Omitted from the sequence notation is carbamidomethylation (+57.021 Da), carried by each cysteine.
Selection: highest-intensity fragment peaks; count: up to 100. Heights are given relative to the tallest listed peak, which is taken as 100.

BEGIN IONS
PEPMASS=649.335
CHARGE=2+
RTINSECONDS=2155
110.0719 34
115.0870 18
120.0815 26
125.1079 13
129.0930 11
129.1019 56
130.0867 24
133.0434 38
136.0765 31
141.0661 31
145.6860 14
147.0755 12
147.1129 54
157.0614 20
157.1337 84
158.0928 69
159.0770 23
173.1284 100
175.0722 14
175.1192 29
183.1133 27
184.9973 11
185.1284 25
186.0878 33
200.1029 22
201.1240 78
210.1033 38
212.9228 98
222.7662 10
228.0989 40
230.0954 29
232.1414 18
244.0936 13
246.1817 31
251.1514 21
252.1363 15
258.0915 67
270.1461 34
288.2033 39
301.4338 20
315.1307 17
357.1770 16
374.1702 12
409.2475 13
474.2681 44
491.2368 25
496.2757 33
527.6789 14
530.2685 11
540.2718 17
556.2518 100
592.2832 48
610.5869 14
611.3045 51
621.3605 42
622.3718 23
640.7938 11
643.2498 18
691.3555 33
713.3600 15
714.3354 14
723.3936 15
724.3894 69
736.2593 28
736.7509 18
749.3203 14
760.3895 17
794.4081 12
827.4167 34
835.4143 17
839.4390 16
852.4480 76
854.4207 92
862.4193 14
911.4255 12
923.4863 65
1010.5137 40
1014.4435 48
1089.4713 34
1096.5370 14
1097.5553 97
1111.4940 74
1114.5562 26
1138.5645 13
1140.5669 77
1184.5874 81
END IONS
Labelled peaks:
- 147.1129: y1
- 246.1817: y2
- 409.2475: y3
- 496.2757: y4
- 611.3045: y5
- 724.3894: y6
- 852.4480: y7
- 923.4863: y8
- 1010.5137: y9
- 1097.5553: y10
- 1184.5874: y11
- 201.1240: b2
- 129.1019: y1-H2O
- 130.0867: y1-NH3
- 835.4143: y7-NH3
- 540.2718: y10-H2O²⁺
- 183.1133: b2-H2O
- 270.1461: b3-H2O
- 357.1770: b4-H2O
- 173.1284: a2
- 374.1702: int(SSAQ)
- 136.0765: imm. Y
Ranked matches:
* LSSSAQIN(deam)SYVK, very high
Modified residues: deamidation on N8
Chemical formula: C56H92N14O21
Theoretical neutral mass: 1296.6561 Da
Share of listed intensity explained: 35%
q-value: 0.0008
Protein match: trypsin (prss1, Q561Z7)
Organism: Danio rerio
Observed mass: 1296.655 Da
Order taken from the database: none

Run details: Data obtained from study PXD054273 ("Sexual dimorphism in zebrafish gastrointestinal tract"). Sample from Danio rerio. Sample details: material: gastrointestinal tract. The sample was digested using trypsin. Run on Q Exactive HF, fragmented with HCD.